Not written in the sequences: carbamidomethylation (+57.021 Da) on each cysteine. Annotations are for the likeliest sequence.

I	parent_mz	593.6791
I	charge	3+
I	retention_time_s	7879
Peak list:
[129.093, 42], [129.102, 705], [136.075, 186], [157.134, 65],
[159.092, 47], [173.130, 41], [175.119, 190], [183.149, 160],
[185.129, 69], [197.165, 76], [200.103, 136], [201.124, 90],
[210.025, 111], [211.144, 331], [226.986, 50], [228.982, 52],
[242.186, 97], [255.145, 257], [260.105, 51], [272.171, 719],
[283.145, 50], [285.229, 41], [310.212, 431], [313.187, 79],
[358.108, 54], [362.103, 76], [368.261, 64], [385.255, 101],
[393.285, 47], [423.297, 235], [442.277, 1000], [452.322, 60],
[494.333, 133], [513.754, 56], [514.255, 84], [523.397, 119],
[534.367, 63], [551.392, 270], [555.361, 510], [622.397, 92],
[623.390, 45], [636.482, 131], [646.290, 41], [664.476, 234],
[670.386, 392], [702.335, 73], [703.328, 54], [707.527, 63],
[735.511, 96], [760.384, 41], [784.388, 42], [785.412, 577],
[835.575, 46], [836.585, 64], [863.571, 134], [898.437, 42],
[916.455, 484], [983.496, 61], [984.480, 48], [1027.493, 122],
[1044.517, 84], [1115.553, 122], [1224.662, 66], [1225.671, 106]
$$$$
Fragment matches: 175.119 (y1 +R) | 272.171 (y2 +P) | 385.255 (y3 +I) | 442.277 (y4 +G) | 555.361 (y5 +L) | 670.386 (y6 +D) | 785.412 (y7 +D) | 916.455 (y8 +M) | 1044.517 (y9 +Q) | 1115.553 (y10 +A) | 242.186 (b2 +KI) | 452.322 (b4 +PL) | 551.392 (b5 +V) | 664.476 (b6 +L) | 735.511 (b7 +A) | 368.261 (b7 2+) | 863.571 (b8 +Q) | 1224.662 (b11 +MDD) | 255.145 (y2-NH3) | 898.437 (y8-H2O) | 1027.493 (y9-NH3) | 513.754 (y9-H2O 2+) | 534.367 (b5-NH3) | 523.397 (a5) | 636.482 (a6) | 835.575 (a8) | 157.134 (internal LA-CO) | 183.149 (internal IP-CO) | 185.129 (internal LA) | 200.103 (internal AQ) | 211.144 (internal IP) | 260.105 (internal QM) | 310.212 (internal PLV) | 313.187 (internal LAQ) | 362.103 (internal MDD) | 423.297 (internal IPLV) | 494.333 (internal PLVLA)
Candidate peptides:
1. KIPLVLAQMDDLGIPR - firm, 99%
PTMs: none | Chemical formula: C80H139N21O22S | Matched intensity: 76% | Bonds covered: 13 of 15

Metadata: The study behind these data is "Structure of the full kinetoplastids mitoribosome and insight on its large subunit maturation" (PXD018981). The study's record names Leishmania tarentolae and Trypanosoma cruzi cruzi. Peptides were produced with trypsin as the protease. Mass spectrometer: Q Exactive.